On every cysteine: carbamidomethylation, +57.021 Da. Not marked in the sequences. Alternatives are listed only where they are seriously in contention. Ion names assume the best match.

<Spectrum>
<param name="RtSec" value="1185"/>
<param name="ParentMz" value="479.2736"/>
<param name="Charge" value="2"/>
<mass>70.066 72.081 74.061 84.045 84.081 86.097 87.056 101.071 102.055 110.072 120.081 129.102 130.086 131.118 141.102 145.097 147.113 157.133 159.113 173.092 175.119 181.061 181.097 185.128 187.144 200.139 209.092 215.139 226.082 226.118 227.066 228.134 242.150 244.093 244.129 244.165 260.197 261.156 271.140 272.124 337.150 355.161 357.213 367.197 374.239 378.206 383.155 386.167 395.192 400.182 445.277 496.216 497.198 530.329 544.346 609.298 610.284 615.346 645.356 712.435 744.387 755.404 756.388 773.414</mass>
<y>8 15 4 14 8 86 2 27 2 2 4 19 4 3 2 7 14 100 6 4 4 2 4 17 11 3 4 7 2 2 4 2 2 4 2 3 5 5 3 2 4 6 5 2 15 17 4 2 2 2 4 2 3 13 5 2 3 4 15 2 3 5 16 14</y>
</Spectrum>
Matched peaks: y1 +K (147.11) | y2 +L (260.20) | y3 +N (374.24) | y5 +GV (530.33) | y6 +D (645.36) | y7 +Q (773.41) | b2 +AI (185.13) | y1-H2O (129.10) | y1-NH3 (130.09) | y3-NH3 (357.21) | y7-H2O (755.40) | y7-NH3 (756.39) | y7-H2O++ (378.21) | a2 (157.13) | NL-CO internal (200.14) | NL internal (228.13) | IQ internal (242.15) | QD internal (244.09) | GVN internal (271.14) | DGV internal (272.12) | DGVN internal (386.17) | QDGV internal (400.18) | imm. V (72.08) | imm. Q-NH3 (84.05) | imm. K-NH3 (84.08) | imm. L/I (86.10) | imm. N (87.06) | imm. Q (101.07)
Rank 1: AIQDGVNLK
Certainty: 99%
Runners-up: -
PTMs: none
Calculated monoisotopic mass: 956.5291 Da
Precursor error: +3.7 ppm
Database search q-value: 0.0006
Taxon: Acetivibrio thermocellus
Measured neutral mass: 956.533 Da

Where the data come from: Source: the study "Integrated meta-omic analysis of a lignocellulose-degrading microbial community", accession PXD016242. Sample details: organism: SEM1b microbial consortium (Ruminiclostridium thermocellum, Coprothermobacter proteolyticus, Methanothermobacter thermautotrophicus and others); material: cells from culture; medium: spruce cellulose medium; time: 23 h. The sample was digested using trypsin. The fragmentation method was HCD, and the measurements were made on Q Exactive.